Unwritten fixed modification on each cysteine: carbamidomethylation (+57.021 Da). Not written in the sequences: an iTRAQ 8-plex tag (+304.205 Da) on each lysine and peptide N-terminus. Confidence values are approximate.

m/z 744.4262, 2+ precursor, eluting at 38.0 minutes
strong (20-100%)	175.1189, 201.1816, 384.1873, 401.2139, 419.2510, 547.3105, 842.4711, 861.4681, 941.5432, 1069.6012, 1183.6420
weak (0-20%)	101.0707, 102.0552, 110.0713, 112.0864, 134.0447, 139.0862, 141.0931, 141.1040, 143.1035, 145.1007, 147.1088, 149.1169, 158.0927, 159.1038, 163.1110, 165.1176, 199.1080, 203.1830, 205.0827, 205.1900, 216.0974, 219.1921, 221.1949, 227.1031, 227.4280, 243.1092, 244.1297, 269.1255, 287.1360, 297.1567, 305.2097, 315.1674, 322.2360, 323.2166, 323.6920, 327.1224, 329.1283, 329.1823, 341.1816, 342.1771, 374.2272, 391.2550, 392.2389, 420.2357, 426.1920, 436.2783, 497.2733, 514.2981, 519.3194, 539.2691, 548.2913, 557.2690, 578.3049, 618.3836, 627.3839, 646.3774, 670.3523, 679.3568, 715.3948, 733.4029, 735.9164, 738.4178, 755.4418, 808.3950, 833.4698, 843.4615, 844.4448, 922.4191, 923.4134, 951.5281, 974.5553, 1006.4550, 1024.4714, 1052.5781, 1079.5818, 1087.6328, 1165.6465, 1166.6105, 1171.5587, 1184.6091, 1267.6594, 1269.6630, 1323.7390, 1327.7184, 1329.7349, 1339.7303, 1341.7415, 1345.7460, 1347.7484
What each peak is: y1 at 175.1189; y3-NH3 at 384.1873; y3 at 401.2139; y7 at 842.4711; b1 at 419.2510; b2 at 547.3105; y8 at 941.5432; b5 at 861.4681; y9 at 1069.6012; b6 at 974.5553; y4 at 514.2981; b5-H2O at 843.4615; b3 at 646.3774; SQL internal at 329.1823; prec-NH3++ at 735.9164; Imm-Q at 101.0707; y5 at 627.3839; PE internal at 227.1031; b4 at 733.4029; a2 at 519.3194; Imm-R-NH3 at 112.0864; b7 at 1087.6328; y6 at 755.4418; SQ internal at 216.0974; y4-NH3 at 497.2733; a3 at 618.3836; y2-NH3 at 287.1360; b5-NH3 at 844.4448; y1-NH3 at 158.0927; QVS internal at 315.1674; y9-NH3 at 1052.5781; QVS-H2O internal at 297.1567; PE-CO internal at 199.1080; Imm-E at 102.0552; tag ion at 305.2097; b4-H2O at 715.3948; y6-NH3 at 738.4178; a1 at 391.2550
First choice: NQVSQLLPER
Match confidence: 99%
Modified residues: only the fixed ones | Theoretical neutral mass: 1486.8410 Da | Matched intensity: 50% | Precursor neutral mass: 1486.838 Da

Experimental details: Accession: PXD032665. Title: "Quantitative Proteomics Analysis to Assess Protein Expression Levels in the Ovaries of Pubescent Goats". Organism: Capra hircus. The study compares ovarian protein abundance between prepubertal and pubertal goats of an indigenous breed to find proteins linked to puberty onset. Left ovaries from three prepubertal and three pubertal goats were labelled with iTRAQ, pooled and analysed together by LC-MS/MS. Recorded for this sample: strain: Anhui white goat; material: ovary; itraq mix: prepubertal and pubertal ovaries. Digestion was done with trypsin. Measurements were performed with Q Exactive HF as the instrument.